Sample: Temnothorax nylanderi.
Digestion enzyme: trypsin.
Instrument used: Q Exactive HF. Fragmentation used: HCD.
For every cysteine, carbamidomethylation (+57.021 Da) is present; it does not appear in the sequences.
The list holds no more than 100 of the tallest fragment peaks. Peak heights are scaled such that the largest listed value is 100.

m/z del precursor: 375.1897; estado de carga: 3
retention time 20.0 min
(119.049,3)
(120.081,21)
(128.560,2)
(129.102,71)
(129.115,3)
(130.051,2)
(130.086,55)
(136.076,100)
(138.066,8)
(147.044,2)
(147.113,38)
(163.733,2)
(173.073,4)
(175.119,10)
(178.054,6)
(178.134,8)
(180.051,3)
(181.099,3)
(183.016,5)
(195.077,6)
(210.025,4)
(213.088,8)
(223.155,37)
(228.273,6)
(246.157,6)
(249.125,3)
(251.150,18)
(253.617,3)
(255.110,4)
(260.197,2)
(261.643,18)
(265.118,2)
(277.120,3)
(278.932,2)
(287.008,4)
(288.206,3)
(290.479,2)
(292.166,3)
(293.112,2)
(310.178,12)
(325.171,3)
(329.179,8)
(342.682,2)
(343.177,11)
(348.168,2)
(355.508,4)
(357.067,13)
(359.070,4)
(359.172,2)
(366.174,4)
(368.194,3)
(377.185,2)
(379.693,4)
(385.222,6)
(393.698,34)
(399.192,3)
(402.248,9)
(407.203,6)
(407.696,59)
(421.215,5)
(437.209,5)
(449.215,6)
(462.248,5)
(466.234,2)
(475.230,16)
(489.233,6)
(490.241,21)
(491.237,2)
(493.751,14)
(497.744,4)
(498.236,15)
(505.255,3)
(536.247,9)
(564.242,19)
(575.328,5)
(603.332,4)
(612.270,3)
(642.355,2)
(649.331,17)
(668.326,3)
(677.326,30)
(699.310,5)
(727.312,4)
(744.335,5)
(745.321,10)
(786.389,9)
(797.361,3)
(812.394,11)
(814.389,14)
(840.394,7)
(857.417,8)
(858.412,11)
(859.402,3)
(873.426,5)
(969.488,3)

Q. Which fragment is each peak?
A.
y1-H2O 129.102
imm(R) 129.115
y1-NH3 130.086
imm(Y) 136.076
y1 147.113
a2 223.155
b2 251.150
b4²⁺ 261.643
int. YE-CO 265.118
y2-H2O 292.166
int. YE 293.112
y2 310.178
b5²⁺ 343.177
b3-H2O 348.168
b3 366.174
y5²⁺ 379.693
int. IDR 385.222
b6²⁺ 407.696
y3-H2O 421.215
y6²⁺ 437.209
int. RYE 449.215
b7²⁺ 489.233
y7²⁺ 493.751
b4-NH3 505.255
int. DRYE 564.242
b5-NH3 668.326
a6 786.389
b6-NH3 797.361
b6 814.389
y6 873.426

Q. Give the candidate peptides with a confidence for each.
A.
* HIDRYEYK 99%

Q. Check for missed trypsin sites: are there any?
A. Yes; the enzyme missed 1, after R4.

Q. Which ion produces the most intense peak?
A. You are looking at imm(Y) at m/z 136.076, which corresponds to the immonium ion of tyrosine.